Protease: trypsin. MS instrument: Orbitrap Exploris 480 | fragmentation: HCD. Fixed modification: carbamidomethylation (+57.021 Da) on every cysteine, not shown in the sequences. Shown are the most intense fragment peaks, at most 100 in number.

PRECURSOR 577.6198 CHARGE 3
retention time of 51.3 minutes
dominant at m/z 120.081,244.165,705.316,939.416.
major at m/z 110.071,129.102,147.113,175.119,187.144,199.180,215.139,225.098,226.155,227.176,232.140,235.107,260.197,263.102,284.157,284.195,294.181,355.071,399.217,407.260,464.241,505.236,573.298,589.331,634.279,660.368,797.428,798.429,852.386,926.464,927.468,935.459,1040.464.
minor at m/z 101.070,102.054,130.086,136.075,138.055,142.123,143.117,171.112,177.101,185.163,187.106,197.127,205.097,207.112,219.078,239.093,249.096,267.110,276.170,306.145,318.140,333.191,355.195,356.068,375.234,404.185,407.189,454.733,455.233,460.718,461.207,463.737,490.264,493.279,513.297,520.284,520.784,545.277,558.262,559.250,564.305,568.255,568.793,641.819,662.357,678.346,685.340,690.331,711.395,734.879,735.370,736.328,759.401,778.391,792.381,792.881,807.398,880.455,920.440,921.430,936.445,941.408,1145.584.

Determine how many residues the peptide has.
The peptide has 15 residues.

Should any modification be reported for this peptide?
Yes. On the peptide: oxidation on M9.

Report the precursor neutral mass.
Taking the proton mass 1.00728 off the m/z and then multiplying by 3 gives 1729.838 Da.

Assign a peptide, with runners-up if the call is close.
FDVSHPKPM(ox)SAEELK (99%)

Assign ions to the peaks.
102.054 immonium E; 110.071 immonium H; 120.081 immonium F; 129.102 y1-H2O; 130.086 y1-NH3; 147.113 y1; 235.107 a2; 260.197 y2; 263.102 b2; 454.733 b8²⁺; 460.718 y8²⁺; 568.255 b5-H2O; 573.298 y10²⁺; 589.331 y5; 641.819 y11²⁺; 685.340 y12²⁺; 734.879 y13²⁺; 736.328 b13²⁺; 792.381 y14²⁺; 792.881 b14²⁺; 920.440 y8; 1145.584 y10
Probably co-isolated: LLEHAVDTVR (2+, m/z 576.82): 175.119 y1; 227.176 b2; 375.234 y3; 490.264 y4; 493.279 b4; 660.368 y6; 797.428 y7; 926.464 y8